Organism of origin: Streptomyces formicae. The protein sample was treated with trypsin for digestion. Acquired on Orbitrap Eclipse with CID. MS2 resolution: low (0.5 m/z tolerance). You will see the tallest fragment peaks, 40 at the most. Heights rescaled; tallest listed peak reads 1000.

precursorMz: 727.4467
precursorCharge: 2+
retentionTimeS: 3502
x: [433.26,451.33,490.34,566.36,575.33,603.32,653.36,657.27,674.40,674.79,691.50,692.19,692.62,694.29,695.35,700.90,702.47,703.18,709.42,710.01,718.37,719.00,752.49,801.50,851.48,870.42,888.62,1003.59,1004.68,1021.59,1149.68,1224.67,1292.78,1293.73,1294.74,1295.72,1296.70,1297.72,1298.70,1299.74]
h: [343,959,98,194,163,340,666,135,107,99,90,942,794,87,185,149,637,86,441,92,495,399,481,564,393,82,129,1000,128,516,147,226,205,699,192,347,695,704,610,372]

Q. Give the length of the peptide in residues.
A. Peptide length = 8 residues.

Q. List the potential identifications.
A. (+304.21)-QGLVVSDK(+304.21)
Match confidence: very strong, 99%

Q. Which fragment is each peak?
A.
- b1, 433.26
- y1, 451.33
- b2, 490.34
- y2, 566.36
- a3, 575.33
- b3, 603.32
- y3, 653.36
- a4, 674.40
- b4, 702.47
- parent-H2O²⁺, 718.37
- y4, 752.49
- b5, 801.50
- y5, 851.48
- b6, 888.62
- b7, 1003.59
- b7 iso1, 1004.68
- y7, 1021.59

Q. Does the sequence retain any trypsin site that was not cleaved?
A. Missed sites: 0.

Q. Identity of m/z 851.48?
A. That's y5 at m/z 851.48, in other words the last 5 residues (VVSDK), charge 1+.

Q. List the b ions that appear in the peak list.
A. b1, b2, b3, b4, b5, b6 and b7.